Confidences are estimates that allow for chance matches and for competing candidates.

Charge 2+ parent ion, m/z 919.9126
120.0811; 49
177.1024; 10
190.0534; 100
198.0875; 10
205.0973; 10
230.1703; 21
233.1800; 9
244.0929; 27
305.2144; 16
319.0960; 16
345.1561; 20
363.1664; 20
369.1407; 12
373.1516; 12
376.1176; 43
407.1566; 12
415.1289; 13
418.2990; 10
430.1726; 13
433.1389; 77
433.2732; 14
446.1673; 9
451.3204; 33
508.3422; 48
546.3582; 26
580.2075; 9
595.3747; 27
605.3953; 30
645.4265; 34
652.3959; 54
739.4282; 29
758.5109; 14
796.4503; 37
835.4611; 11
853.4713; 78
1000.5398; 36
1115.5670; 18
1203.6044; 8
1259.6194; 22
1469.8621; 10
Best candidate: [Acetyl]-M[Oxidation]EGGFGSDFGGSGSGK[TMTpro], probability 99%
Chemical formula: C71[13C]7H116N18[15N]2O29S
Calculated monoisotopic mass: 1837.8113 Da
Mass error: -0.4 ppm
Explained intensity: 75%
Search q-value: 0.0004
Protein match: Mitochondrial import inner membrane translocase subunit Tim13 (TIMM13, Q9Y5L4)
Taxon: Homo sapiens
Measured neutral mass: 1837.811 Da
Peak labels: imm(F) (120.08), internal-GF-CO (177.10), b1 (190.05), internal-GF (205.10), internal-EGG (244.09), cleaved tag (305.21), b2 (319.10), b4-CH4SO (369.14), b3 (376.12), internal-FGSD (407.16), b4-H2O (415.13), b4 (433.14), y1 (451.32), y2 (508.34), b5 (580.21), y3 (595.37), y4 (652.40), y5 (739.43), y6 (796.45), y7-H2O (835.46), y7 (853.47), y8 (1000.54), y9 (1115.57), y11 (1259.62)

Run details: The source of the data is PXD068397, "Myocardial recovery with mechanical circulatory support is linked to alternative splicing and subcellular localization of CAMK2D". The analysed material came from Homo sapiens. Proteolytic enzyme: trypsin. Instrument of acquisition: Q Exactive HF-X. Multiply charged fragments may be listed at their singly charged m/z, since the data were charge-deconvoluted.